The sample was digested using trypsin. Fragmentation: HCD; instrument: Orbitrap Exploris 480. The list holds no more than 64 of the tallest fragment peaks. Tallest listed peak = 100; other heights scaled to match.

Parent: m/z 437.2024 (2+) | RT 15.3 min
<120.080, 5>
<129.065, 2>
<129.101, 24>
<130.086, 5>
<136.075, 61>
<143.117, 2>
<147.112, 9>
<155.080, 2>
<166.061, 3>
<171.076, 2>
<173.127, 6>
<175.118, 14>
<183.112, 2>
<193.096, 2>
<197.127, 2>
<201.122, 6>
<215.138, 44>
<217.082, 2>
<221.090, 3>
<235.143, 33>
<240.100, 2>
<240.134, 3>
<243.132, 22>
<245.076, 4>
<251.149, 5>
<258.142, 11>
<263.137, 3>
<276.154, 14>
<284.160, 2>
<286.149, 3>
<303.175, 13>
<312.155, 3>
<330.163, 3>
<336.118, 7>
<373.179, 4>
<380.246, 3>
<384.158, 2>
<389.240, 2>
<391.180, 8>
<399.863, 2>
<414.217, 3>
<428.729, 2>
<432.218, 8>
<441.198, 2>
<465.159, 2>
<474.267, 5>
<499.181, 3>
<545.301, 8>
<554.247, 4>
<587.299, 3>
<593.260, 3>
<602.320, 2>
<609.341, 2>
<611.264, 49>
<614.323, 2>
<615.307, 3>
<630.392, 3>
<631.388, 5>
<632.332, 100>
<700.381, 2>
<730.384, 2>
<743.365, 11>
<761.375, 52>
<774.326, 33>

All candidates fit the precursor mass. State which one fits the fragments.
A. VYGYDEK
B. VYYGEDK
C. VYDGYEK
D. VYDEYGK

A; VYGYDEK.

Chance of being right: 99%
Ion assignments: y1 at 147.112, y2 at 276.154, y3 at 391.180, y4 at 554.247, y5 at 611.264, y6 at 774.326, b2 at 263.137, y1-H2O at 129.101, y1-NH3 at 130.086, y2-H2O at 258.142, y5-H2O at 593.260, a2 at 235.143, internal GYD at 336.118, internal GYDE at 465.159, internal YGYD at 499.181, Y immonium at 136.075